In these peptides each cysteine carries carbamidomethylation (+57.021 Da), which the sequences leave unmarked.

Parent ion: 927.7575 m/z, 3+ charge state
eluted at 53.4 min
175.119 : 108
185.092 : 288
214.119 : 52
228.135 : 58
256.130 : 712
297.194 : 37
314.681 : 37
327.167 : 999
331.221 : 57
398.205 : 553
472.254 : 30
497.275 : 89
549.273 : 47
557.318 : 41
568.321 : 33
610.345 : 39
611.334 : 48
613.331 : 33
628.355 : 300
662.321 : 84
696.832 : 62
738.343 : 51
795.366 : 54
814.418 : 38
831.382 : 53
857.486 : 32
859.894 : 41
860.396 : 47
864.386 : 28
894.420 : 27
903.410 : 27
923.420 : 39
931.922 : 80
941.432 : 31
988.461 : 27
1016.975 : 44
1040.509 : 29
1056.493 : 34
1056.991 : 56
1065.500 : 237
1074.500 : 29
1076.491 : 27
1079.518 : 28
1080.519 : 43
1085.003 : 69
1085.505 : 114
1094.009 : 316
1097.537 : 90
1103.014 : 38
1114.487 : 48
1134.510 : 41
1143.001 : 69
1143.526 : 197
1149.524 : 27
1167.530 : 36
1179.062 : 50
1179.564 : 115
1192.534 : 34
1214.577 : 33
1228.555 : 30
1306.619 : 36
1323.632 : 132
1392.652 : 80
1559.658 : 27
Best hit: (ac)-AAAAAVGPGLGSGPGDS(ph)PEGPEADAPERR
Confidence: very strong, 99%
Mods: acetylation on the N-terminus and phosphorylation on S17 | Molecular formula: C112H178N35O46P | Calculated monoisotopic mass: 2780.2403 Da | Matched intensity: 82% | Protein: Vacuolar protein sorting-associated protein 51 homolog (Vps51, Q3UVL4) | Position in protein: 2-30
Identified fragments: 175.12 is y1; 185.09 is b2; 214.12 is AAA internal; 228.14 is a3; 256.13 is b3; 314.68 is y5++; 327.17 is b4; 331.22 is y2; 398.21 is b5; 497.28 is b6; 549.27 is y10++; 557.32 is y4; 610.35 is y5-H2O; 611.33 is y5-NH3; 628.36 is y5; 662.32 is y12++; 696.83 is y13-H3PO4++; 814.42 is y7; 831.38 is y16-H3PO4++; 859.89 is y17-H3PO4++; 860.40 is y17-H3PO4++ 13C; 903.41 is y18-H3PO4++; 931.92 is y19-H3PO4++; 988.46 is y20-H3PO4++; 1016.98 is y21-H3PO4++; 1040.51 is y9; 1065.50 is y22-H3PO4++; 1079.52 is y10-H2O; 1080.52 is y10-NH3; 1094.01 is y23-H3PO4++; 1097.54 is y10; 1114.49 is y22++; 1143.00 is y23++; 1179.06 is y25-H3PO4++; 1179.56 is y25-H3PO4++ 13C; 1192.53 is y24++; 1214.58 is y26-H3PO4++; 1323.63 is y12; 1392.65 is y13-H3PO4

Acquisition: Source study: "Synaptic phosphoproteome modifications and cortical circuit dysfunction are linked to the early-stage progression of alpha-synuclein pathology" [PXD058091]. The sample was obtained from Mus musculus. Experimental condition: strain: C57; material: sensorimotor cortex homogenate; treatment: monomeric alpha-synuclein (control); time: 3 months post-injection; extract: phosphopeptide enrichment (PolyMAC). Cleavage enzyme: trypsin. Acquisition details: instrument Orbitrap Fusion Lumos, fragmentation HCD.